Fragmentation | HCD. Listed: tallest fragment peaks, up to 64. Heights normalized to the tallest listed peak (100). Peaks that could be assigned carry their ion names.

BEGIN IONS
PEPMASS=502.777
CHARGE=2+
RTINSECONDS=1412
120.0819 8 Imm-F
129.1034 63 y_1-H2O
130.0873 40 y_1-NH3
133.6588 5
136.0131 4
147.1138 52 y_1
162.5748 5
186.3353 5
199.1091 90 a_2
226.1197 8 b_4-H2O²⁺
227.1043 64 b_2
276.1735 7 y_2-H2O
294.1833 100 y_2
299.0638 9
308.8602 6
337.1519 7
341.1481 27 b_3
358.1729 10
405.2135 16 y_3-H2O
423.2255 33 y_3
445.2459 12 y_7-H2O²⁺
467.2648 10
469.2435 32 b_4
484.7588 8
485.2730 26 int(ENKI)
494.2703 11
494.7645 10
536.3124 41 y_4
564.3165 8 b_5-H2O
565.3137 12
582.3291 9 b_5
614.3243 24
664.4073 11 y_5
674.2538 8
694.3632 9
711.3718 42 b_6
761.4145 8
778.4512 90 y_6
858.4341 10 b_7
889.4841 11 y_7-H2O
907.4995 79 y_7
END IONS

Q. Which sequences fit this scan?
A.
#1 PENKIEFK, 99%

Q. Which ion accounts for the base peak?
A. At m/z 294.1833: y_2, corresponding to the last 2 residues (FK), charge 1+.

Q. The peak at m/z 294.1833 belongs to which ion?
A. You are looking at y_2 at m/z 294.1833, which corresponds to the last 2 residues (FK), charge 1+.

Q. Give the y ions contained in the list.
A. y1, y2, y3, y4, y5, y6 and y7.

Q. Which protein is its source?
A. Protein Red (IK, Q13123), residues 202 to 209.